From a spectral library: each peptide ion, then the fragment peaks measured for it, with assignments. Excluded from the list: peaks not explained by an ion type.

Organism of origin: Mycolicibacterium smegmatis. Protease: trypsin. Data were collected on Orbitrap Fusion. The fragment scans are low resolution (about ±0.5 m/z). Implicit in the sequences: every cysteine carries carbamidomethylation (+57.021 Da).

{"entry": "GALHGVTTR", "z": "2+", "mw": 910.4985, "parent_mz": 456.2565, "mzs": [533.3, 335.8, 670.4, 534.3, 175.2, 476.3, 351.3, 671.4, 377.3, 259.1, 360.2, 276.2, 392.4, 129.1, 379.2, 158.1, 653.3, 783.5, 516.3, 436.2, 535.3, 157.1, 636.3, 784.5], "intensities": [100.00, 83.40, 35.50, 16.88, 13.02, 11.26, 10.94, 9.16, 7.54, 5.61, 5.24, 5.08, 5.04, 4.60, 4.03, 3.98, 3.78, 3.35, 3.27, 3.01, 2.30, 2.18, 1.14, 1.05], "label": ["y5", "y6++", "y6", "y5 13C", "y1", "y4", "a4", "y6 13C", "y3", "y2-NH3", "y3-NH3", "y2", "y7++", "b2", "b4", "y1-NH3", "y6-NH3", "y7", "y5-NH3", "b5", "b6", "y1-H2O", "b7", "y7 13C"]}
ID confidence: near certain, 99%

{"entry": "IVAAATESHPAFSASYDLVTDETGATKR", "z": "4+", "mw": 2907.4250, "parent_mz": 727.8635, "mzs": [185.2, 978.6, 213.2, 979.5, 136.1, 175.1, 899.8, 877.5, 1077.6, 284.2, 762.4, 633.4, 616.3, 1078.5, 1015.2, 1083.8, 475.3, 532.2], "intensities": [100.00, 75.10, 56.24, 36.30, 30.82, 30.42, 21.13, 21.01, 20.87, 19.53, 17.48, 14.23, 13.60, 11.73, 11.61, 11.34, 10.06, 9.92], "label": ["a2", "y9", "b2", "y9 13C", "immonium Y", "y1", "y26+++", "y8", "y10", "b3", "y7", "y6", "y6-NH3", "y10 13C", "y19++", "y20++", "y4", "y5"]}
ID confidence: near certain, 99%

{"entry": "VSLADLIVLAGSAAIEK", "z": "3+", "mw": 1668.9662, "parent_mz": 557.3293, "mzs": [675.3, 746.4, 859.4, 676.3, 747.4, 599.4, 712.4, 581.3, 389.2, 276.2, 300.2, 258.1, 958.6, 460.3, 159.1, 860.4, 694.4, 187.1, 618.3, 531.3, 147.0, 130.0, 959.6, 811.5, 129.1, 793.4], "intensities": [100.00, 63.43, 37.48, 37.43, 31.67, 28.12, 26.05, 23.78, 23.03, 22.75, 19.91, 16.76, 15.56, 15.01, 15.00, 14.71, 14.21, 13.85, 12.09, 11.09, 10.50, 9.30, 9.20, 8.81, 6.18, 5.62], "label": ["y7", "y8", "y9", "y7 13C", "y8 13C", "b6", "b7", "b6-H2O", "y3", "y2", "b3", "y2-H2O", "y10", "y4", "a2", "y9 13C", "b7-H2O", "b2", "y6", "y5", "y1", "y1-NH3", "y10 13C", "b8", "y1-H2O", "b8-H2O"]}
ID confidence: near certain, 99%

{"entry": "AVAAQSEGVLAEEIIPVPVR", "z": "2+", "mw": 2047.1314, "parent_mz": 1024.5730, "mzs": [567.4, 175.1, 242.2, 371.2, 1235.8, 1122.6, 143.1, 1236.8, 171.1, 680.5, 313.2, 922.5, 354.3, 158.0, 1051.6, 1391.9, 274.1, 1052.6], "intensities": [100.00, 58.06, 51.22, 48.39, 48.02, 44.38, 43.82, 42.70, 32.30, 30.47, 26.88, 24.39, 21.52, 20.85, 20.04, 19.06, 16.69, 16.48], "label": ["y5", "y1", "b3", "y3", "y11", "y10", "a2", "y11 13C", "b2", "y6", "b4", "y8", "y3-NH3", "y1-NH3", "y9", "y13", "y2", "y9 13C"]}
ID confidence: near certain, 99%